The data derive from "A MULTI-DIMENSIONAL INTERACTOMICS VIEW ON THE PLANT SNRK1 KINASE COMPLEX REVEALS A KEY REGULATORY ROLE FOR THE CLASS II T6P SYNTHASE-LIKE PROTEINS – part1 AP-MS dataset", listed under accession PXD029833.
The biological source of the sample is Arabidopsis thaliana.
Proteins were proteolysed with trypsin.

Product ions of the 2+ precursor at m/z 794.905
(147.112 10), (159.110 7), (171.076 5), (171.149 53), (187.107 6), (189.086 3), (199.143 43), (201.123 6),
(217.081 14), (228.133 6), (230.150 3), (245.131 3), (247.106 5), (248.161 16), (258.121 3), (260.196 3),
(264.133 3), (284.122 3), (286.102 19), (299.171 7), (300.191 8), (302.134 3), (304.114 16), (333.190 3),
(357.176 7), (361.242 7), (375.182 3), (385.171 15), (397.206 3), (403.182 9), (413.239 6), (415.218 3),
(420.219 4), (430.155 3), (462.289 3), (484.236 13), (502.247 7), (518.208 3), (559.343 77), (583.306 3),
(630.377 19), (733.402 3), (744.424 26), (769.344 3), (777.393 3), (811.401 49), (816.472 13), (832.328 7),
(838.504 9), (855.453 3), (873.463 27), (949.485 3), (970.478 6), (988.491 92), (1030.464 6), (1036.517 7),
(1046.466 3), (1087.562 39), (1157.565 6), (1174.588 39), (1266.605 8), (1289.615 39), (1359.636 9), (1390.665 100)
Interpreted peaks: {"y1": 147.112, "a2": 171.149, "internal-SV": 187.107, "internal-TD-CO": 189.086, "b2": 199.143, "internal-VT": 201.123, "internal-TD": 217.081, "y2-H2O": 230.150, "y2": 248.161, "internal-DSV-H2O": 284.122, "internal-TDS-H2O": 286.102, "b3": 300.191, "internal-DSV": 302.134, "internal-TDS": 304.114, "y3": 361.242, "b4-H2O": 397.206, "internal-VTDS": 403.182, "internal-PTIT": 413.239, "b4": 415.218, "internal-DENA": 430.155, "y4": 462.289, "b5-H2O": 484.236, "b5": 502.247, "y5": 559.343, "b6-H2O": 583.306, "y6": 630.377, "y7": 744.424, "y8-H2O": 855.453, "y8": 873.463, "y9-H2O": 970.478, "y9": 988.491, "b10": 1030.464, "y10": 1087.562, "y11-NH3": 1157.565, "y11": 1174.588, "y12": 1289.615, "y13": 1390.665}
Likeliest peptide: VVTDSVDENAPTITK [99%]
Formula: C67H113N17O27
Calculated monoisotopic mass: 1587.7992 Da
Explained intensity: 79%
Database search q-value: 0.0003
Protein match: U4/U6.U5 small nuclear ribonucleoprotein 27kDa protein domain-containing protein (AN1_LOCUS26025, A0A654GCW7)
Protein positions: 123-137
Taxon: Arabidopsis thaliana
Precursor neutral mass: 1587.795 Da